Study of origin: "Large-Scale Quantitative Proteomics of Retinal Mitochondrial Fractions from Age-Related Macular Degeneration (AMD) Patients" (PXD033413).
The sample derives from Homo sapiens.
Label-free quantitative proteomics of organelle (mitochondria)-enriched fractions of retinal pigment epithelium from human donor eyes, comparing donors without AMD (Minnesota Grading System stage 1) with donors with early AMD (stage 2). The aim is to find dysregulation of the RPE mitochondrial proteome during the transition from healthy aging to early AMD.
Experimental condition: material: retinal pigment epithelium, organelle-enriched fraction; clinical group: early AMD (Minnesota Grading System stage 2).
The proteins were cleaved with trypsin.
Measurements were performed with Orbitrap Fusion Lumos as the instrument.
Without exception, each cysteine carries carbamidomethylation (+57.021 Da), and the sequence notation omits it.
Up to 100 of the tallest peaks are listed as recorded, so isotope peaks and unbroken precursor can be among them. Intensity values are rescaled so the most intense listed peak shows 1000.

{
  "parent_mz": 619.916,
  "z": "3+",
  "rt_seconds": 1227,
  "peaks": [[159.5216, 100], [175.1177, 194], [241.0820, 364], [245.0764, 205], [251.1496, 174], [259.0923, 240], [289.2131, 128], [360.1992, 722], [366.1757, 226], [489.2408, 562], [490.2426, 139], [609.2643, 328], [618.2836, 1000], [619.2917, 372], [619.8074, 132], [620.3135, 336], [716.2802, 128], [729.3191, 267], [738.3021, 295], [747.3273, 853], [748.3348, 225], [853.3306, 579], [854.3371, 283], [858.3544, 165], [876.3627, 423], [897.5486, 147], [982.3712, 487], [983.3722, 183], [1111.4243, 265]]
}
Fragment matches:
175.1177,y1 +R
360.1992,y3 +GQ
489.2408,y4 +E
618.2836,y5 +E
747.3273,y6 +E
876.3627,y7 +E
251.1496,b2 +IH
366.1757,b3 +D
609.2643,b5 +QD
738.3021,b6 +E
853.3306,b7 +D
982.3712,b8 +E
1111.4243,b9 +E
729.3191,y6-H2O
858.3544,y7-H2O
241.0820,int. EE-H2O
245.0764,int. DE
259.0923,int. EE
490.2426,y4+i
619.2917,y5+i
748.3348,y6+i
854.3371,b7+i
983.3722,b8+i
Plausible peptides:
* IHDQDEDEEEEEGQR	secure
PTMs: none
Calculated mass: 1856.7297 Da
Bonds covered: 11 of 14
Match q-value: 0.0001
From protein: NSFL1 cofactor p47 (NSFL1C, Q9UNZ2)
Residues: 79-93
Measured neutral mass: 1856.726 Da
Peptide ends: one end was not made by the enzyme
Order not shown by the fragments: I1-H2, Q4-D5, G13-Q14